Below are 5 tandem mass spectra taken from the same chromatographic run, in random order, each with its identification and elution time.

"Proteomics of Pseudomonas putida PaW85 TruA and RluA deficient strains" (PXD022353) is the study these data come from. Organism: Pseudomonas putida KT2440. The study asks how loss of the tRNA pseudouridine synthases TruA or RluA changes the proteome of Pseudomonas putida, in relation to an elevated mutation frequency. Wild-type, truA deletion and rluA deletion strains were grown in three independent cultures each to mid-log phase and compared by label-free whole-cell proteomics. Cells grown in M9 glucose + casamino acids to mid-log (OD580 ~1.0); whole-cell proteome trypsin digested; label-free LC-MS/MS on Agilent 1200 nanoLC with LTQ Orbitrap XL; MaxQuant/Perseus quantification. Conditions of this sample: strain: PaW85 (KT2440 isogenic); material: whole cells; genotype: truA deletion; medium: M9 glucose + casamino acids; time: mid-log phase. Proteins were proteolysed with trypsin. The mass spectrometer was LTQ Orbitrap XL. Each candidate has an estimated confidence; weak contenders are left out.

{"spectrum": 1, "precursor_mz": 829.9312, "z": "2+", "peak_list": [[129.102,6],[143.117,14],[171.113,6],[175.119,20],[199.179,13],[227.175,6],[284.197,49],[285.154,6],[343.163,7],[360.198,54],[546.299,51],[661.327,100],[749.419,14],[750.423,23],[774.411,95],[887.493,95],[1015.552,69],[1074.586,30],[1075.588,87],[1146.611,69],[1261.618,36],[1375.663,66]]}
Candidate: GLINDMQLIDSVGQR (confidence 0.99)
Ion assignments: y1 (175.119) | y3 (360.198) | y5 (546.299) | y6 (661.327) | y7 (774.411) | y8 (887.493) | y9 (1015.552) | y11 (1261.618) | y12 (1375.663) | b2 (171.113) | b3 (284.197) | a2 (143.117) | int LI-28 (199.179) | int LI (227.175) | int VGQ (285.154) | int IND (343.163)
Retention time: 196.6 min

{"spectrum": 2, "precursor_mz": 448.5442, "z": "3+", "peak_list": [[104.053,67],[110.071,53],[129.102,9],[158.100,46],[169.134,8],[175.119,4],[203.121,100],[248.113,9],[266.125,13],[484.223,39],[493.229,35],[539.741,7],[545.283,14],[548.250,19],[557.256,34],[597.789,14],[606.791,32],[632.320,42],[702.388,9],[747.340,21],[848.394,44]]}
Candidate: MVGAHTDSPC[Carbamidomethyl]LR (confidence 0.99)
Ion assignments: y1 (175.119) | y4 (545.283) | y5 (632.320) | y6 (747.340) | y7 (848.394) | y8^2 (493.229) | y10^2 (557.256) | y11^2 (606.791) | y8-18^2 (484.223) | y10-18^2 (548.250) | y11-18^2 (597.789) | a2 (203.121) | int GAH (266.125) | imm. M (104.053) | imm. H (110.071)
Retention time: 55.4 min

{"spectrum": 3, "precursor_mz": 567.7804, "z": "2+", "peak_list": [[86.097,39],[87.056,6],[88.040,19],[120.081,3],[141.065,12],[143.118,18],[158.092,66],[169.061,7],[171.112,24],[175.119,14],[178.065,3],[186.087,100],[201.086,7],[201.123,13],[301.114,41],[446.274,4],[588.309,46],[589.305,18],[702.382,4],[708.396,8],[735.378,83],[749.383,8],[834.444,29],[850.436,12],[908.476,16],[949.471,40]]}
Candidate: NADVFGNLER (confidence 0.99)
Ion assignments: y1 (175.119) | y5 (588.309) | y6 (735.378) | y7 (834.444) | y8 (949.471) | b2 (186.087) | b3 (301.114) | b2-17 (169.061) | a1 (87.056) | a2 (158.092) | imm. L/I (86.097) | imm. D (88.040) | imm. F (120.081)
Retention time: 123.3 min

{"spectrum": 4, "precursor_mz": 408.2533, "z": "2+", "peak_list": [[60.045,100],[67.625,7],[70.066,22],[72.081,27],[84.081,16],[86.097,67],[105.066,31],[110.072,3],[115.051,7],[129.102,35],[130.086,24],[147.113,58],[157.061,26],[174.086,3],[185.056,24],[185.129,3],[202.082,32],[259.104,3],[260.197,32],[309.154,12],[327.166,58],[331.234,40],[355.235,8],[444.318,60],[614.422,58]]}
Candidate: SNGLIALK (confidence 0.99)
Ion assignments: y1 (147.113) | y2 (260.197) | y3 (331.234) | y4 (444.318) | y6 (614.422) | b2 (202.082) | b3 (259.104) | y1-18 (129.102) | y1-17 (130.086) | b2-17 (185.056) | a1 (60.045) | a2 (174.086) | int IA (185.129) | int GLIA (355.235) | imm. K-17 (84.081) | imm. L/I (86.097)
Retention time: 96.1 min

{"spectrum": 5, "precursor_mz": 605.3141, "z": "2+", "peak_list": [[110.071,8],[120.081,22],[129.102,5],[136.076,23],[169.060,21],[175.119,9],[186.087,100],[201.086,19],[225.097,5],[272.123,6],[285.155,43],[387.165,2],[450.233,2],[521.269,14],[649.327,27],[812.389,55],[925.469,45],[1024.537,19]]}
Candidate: GQVLYQATSSR (confidence 0.99)
Ion assignments: y1 (175.119) | y4 (450.233) | y5 (521.269) | y6 (649.327) | y7 (812.389) | y8 (925.469) | y9 (1024.537) | b2 (186.087) | b3 (285.155) | b2-17 (169.060) | imm. Y (136.076)
Retention time: 64.3 min